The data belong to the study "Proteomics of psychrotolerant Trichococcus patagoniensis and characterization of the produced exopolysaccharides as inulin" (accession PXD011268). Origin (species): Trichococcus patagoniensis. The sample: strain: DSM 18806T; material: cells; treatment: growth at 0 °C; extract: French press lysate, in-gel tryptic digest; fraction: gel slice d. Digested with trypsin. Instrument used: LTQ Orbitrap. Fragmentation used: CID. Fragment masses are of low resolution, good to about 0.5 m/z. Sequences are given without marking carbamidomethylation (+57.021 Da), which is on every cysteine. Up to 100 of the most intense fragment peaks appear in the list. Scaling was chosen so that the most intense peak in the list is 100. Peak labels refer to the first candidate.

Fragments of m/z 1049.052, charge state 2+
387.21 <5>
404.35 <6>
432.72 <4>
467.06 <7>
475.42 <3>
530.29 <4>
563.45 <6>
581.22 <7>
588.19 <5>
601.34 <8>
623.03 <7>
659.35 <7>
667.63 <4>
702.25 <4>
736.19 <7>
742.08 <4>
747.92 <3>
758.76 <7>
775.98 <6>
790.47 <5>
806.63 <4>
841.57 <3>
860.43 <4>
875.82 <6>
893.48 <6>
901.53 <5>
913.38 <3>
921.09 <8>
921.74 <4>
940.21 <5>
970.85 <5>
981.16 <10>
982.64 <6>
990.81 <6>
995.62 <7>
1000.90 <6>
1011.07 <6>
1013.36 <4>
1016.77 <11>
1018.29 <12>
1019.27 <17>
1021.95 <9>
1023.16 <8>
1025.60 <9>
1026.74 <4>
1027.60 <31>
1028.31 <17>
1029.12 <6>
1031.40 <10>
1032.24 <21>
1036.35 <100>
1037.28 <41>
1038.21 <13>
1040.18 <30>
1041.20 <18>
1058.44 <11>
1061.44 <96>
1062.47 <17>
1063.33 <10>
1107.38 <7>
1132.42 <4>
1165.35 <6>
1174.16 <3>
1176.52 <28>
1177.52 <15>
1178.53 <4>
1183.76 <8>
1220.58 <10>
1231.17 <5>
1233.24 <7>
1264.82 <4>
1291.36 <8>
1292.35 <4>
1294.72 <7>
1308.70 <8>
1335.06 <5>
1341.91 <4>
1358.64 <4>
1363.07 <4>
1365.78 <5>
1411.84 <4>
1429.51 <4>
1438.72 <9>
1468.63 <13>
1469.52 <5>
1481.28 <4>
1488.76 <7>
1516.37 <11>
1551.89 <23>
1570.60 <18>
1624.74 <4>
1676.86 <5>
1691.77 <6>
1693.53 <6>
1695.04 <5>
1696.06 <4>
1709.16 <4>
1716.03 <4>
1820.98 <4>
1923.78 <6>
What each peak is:
ion	m/z
a7	601.34
y7	659.35
y9-NH3	860.43
b10-H2O	1018.29
b10-NH3	1019.27
b10	1036.35
b10 13C	1037.28
precursor-H2O^2	1040.18
y11	1061.44
y11 13C	1062.47
b11	1107.38
y12	1176.52
y12 13C	1177.52
b12	1220.58
b14	1438.72
y14	1468.63
y14 13C	1469.52
Candidate peptides:
1. ASGGVRTYEDALAFIAAGATR (confidence 99%)
Modifications: none
Molecular formula: C91H145N27O30
Calculated monoisotopic mass: 2096.0651 Da
Share of listed intensity explained: 42%
Backbone bonds with an ion: 6 of 20
From protein: Deoxyribose-phosphate aldolase (deoC, A0A2T5IKD9)
Location: 184-204
Neutral mass: 2096.089 Da
Residues the ladder does not order: A1-T7, Y8-E9, A13-F14, I15-R21